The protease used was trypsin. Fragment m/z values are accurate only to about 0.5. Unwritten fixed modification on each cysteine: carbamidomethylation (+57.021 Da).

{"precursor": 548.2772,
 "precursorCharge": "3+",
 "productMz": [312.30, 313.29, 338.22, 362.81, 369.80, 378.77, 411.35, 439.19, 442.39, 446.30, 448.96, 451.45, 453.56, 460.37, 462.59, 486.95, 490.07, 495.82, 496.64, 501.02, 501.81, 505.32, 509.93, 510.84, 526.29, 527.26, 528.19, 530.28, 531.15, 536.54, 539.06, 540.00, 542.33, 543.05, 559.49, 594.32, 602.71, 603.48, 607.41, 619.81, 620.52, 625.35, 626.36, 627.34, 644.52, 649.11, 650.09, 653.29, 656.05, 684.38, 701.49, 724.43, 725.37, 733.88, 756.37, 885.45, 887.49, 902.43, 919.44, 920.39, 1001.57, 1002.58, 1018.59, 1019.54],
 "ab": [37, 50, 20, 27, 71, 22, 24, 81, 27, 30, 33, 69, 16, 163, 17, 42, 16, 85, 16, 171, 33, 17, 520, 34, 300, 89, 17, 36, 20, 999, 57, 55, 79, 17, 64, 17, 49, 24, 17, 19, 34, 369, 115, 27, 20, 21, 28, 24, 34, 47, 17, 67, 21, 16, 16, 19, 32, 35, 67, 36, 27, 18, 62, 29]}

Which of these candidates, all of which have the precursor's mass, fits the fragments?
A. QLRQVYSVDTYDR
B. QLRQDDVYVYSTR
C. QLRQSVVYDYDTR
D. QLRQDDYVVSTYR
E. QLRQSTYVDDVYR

QLRQDDYVVSTYR (D). In terms of matched b and y ions, the counts are 8 for A, 14 for B, 5 for C, 20 for D and 7 for E.

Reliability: 99%
Fragment annotation: b8(2+) = 509.93 | y5 = 625.35 | y4 or b4 = 526.29 | b7(2+) = 460.37 | y5 isotope = 626.36 | y3 = 439.19 | b7 = 919.44 | y6 = 724.43 | b8 = 1018.59 | b7 isotope = 920.39 | b7-17 = 902.43 | y7 = 887.49 | b8 isotope = 1019.54 | y6(2+) = 362.81 | b6(2+) = 378.77 | y6 isotope = 725.37 | b6 = 756.37